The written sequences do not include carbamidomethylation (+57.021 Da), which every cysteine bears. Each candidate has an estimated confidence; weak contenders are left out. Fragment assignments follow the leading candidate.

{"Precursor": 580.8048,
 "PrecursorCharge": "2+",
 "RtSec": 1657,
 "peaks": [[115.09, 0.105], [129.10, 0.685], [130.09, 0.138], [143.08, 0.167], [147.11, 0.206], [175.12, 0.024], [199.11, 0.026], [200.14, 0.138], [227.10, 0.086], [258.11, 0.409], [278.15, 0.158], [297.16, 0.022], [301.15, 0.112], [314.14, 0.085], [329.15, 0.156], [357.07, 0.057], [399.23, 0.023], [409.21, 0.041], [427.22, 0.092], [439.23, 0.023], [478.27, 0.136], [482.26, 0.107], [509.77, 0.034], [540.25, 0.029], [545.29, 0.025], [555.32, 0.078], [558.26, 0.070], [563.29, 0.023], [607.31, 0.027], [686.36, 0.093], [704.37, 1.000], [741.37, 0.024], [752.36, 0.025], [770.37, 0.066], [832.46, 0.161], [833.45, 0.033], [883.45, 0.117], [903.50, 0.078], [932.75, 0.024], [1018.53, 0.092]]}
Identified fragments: y1 at 147.11, y2 at 278.15, y4 at 478.27, y5 at 607.31, y6 at 704.37, y7 at 832.46, y8 at 903.50, y9 at 1018.53, y9++ at 509.77, y10++ at 545.29, b2 at 143.08, b3 at 258.11, b4 at 329.15, b8 at 770.37, b9 at 883.45, y1-H2O at 129.10, y1-NH3 at 130.09, y6-H2O at 686.36, b5-H2O at 439.23, b8-H2O at 752.36, a2 at 115.09, a4 at 301.15, int PE-CO at 199.11, int AK at 200.14, int PE at 227.10, int PES at 314.14, int PESL at 427.22, int PESLM at 558.26
First choice: AADAKPESLMK, secure
Modifications: none; Formula: C49H85N13O17S; Error: +3.7 ppm; Explained intensity: 90%; Bonds covered: 10 of 10; Source protein: Intraflagellar transport protein 81 homolog (IFT81, Q8WYA0); Protein positions: 254-264; Protein's organism: Homo sapiens; Neutral mass: 1159.595 Da

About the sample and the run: The sample was taken from Homo sapiens. The peptide ions were fragmented by HCD.